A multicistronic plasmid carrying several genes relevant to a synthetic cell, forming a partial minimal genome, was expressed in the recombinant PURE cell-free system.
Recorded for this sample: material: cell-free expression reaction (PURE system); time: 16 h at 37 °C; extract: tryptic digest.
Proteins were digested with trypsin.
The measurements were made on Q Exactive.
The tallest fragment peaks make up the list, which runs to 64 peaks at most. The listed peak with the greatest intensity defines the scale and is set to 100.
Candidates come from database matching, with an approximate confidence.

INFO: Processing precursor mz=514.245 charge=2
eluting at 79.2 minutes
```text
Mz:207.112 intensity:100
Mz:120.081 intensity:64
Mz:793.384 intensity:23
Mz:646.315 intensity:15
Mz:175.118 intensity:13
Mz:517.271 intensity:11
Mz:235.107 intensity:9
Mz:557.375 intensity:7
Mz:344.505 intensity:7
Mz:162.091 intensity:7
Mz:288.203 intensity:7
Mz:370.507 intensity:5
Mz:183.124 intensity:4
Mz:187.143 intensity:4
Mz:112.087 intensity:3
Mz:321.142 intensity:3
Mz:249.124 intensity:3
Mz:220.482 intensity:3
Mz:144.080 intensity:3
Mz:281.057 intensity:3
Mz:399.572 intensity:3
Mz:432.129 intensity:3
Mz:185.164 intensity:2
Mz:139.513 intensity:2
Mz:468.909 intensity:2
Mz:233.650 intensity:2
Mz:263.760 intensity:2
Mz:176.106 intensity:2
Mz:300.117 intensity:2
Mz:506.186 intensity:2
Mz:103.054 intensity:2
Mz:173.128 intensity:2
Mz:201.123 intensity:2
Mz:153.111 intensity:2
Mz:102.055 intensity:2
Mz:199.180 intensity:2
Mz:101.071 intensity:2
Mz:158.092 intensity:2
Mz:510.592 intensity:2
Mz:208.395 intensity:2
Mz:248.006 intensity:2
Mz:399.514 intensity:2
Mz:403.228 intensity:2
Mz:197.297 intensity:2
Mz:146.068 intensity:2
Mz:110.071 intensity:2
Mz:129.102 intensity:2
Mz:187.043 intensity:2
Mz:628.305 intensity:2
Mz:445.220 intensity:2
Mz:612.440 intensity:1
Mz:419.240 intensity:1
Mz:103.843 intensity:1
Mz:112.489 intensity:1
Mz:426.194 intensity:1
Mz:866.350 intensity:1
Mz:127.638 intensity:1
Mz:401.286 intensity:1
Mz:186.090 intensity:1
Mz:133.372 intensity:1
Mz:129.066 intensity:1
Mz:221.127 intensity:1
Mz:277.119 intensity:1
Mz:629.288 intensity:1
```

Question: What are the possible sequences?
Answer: SFFENDLR
How sure: firm
Next best: -

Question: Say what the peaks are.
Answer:
a2	207.112
immonium F	120.081
y6	793.384
y5	646.315
y1	175.118
y4	517.271
b2	235.107
y2	288.203
immonium R-NH3	112.087
int FE-CO	249.124
int FEND	506.186
immonium E	102.055
y1-NH3	158.092
y3	403.228
y5-H2O	628.305
int FE	277.119
y5-NH3	629.288

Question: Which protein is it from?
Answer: Phenylalanine--tRNA ligase alpha subunit (pheS, P67037, Escherichia coli), residues 314 to 321.

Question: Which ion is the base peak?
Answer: For m/z 207.112, the assignment is a2: the first 2 residues (SF), charge 1+, minus CO.

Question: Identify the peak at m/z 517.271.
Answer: m/z 517.271 is y4: the last 4 residues (NDLR), charge 1+.

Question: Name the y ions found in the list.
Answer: y1, y2, y3, y4, y5 and y6.